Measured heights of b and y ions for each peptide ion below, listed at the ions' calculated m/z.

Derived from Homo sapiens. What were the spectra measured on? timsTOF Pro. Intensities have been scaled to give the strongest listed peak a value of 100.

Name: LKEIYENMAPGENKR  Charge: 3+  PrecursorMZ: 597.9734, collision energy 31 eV
{350.690, 94} = y6++; {603.321, 30} = y5; {688.332, 30} = b12++
{700.374, 100} = y6; {771.411, 32} = y7; {775.867, 42} = y13++
{776.419, 26} = b6; {839.914, 36} = y14++; {890.462, 19} = b7

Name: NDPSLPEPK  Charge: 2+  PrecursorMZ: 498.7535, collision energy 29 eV
{244.166, 56} = y2; {470.261, 94} = y4; {583.345, 66} = y5
{670.377, 63} = y6; {767.430, 100} = y7; {882.457, 24} = y8

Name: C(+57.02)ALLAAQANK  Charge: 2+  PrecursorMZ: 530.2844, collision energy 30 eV
{332.193, 95} = y3; {345.159, 60} = b3; {460.251, 100} = y4
{531.289, 94} = y5; {602.326, 79} = y6; {715.410, 70} = y7
{799.413, 60} = b8; {828.494, 73} = y8

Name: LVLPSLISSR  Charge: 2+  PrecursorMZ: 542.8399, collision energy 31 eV
{213.160, 4} = b2; {262.151, 3} = y2; {326.244, 3} = b3
{349.183, 7} = y3; {423.297, 3} = b4; {462.267, 12} = y4
{510.329, 2} = b5; {575.351, 9} = y5; {623.413, 3} = b6
{662.383, 13} = y6; {759.436, 100} = y7; {872.520, 20} = y8
{971.588, 4} = y9

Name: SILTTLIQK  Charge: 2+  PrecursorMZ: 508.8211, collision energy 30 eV
{201.123, 40} = b2; {275.171, 97} = y2; {314.207, 56} = b3
{388.255, 55} = y3; {602.387, 17} = y5; {629.387, 25} = b6
{703.435, 28} = y6; {816.519, 100} = y7

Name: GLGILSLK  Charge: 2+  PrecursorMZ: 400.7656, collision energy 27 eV
{260.197, 58} = y2; {347.229, 7} = y3; {460.313, 78} = y4
{573.397, 44} = y5; {630.419, 100} = y6

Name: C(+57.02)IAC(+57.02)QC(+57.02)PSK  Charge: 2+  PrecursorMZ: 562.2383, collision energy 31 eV
{331.198, 100} = y3; {491.228, 40} = y4; {619.287, 24} = y5
{779.317, 35} = y6; {850.355, 59} = y7; {963.439, 46} = y8

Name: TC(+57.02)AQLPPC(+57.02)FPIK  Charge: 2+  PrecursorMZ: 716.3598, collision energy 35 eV
{262.086, 84} = b2; {461.181, 100} = b4; {504.318, 93} = y4
{574.265, 66} = b5; {664.349, 78} = y5; {858.454, 92} = y7
{928.402, 37} = b8; {971.538, 47} = y8; {1099.597, 72} = y9
{1170.634, 66} = y10

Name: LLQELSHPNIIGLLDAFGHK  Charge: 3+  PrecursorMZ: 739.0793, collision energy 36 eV
{488.262, 85} = y4; {559.299, 43} = y5; {674.326, 100} = y6
{787.410, 58} = y7; {900.494, 55} = y8; {957.515, 55} = y9
{995.031, 99} = y18++; {1258.715, 73} = b11; {1394.779, 85} = y13

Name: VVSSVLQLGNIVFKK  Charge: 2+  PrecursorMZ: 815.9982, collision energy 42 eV
{286.176, 39} = b3; {373.208, 68} = b4; {422.276, 41} = y3
{472.277, 50} = b5; {521.345, 26} = y4; {634.429, 22} = y5
{713.419, 35} = b7; {748.472, 100} = y6; {805.493, 86} = y7
{826.503, 37} = b8; {918.577, 50} = y8; {1046.636, 32} = y9
{1110.652, 5} = b11; {1159.720, 17} = y10; {1209.720, 45} = b12

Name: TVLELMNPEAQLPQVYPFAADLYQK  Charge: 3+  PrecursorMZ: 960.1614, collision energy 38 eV
{314.207, 73} = b3; {443.250, 73} = b4; {551.319, 45} = y4
{556.334, 100} = b5; {608.306, 53} = y10++; {687.375, 60} = b6
{737.383, 34} = y6; {770.396, 88} = y13++; {801.417, 43} = b7
{1027.513, 32} = b9; {1039.533, 23} = y18++; {1052.541, 59} = y9
{1098.550, 22} = b10; {1215.604, 28} = y10; {1226.609, 6} = b11
{1339.693, 31} = b12; {1436.745, 14} = b13; {1539.784, 53} = y13

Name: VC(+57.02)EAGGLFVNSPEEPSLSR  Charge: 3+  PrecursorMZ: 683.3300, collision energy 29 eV
{457.733, 63} = y8++; {501.249, 77} = y9++; {574.229, 58} = b6
{688.362, 100} = y6; {817.405, 6} = y7; {834.381, 61} = b8
{914.458, 67} = y8; {933.450, 15} = b9; {1001.490, 35} = y9
{1115.533, 34} = y10

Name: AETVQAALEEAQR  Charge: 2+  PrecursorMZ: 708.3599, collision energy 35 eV
{302.135, 42} = b3; {374.215, 50} = y3; {503.257, 85} = y4
{600.299, 46} = b6; {632.300, 54} = y5; {671.336, 100} = b7
{745.384, 95} = y6; {784.420, 52} = b8; {816.421, 73} = y7
{887.458, 29} = y8; {1015.517, 56} = y9; {1114.585, 36} = y10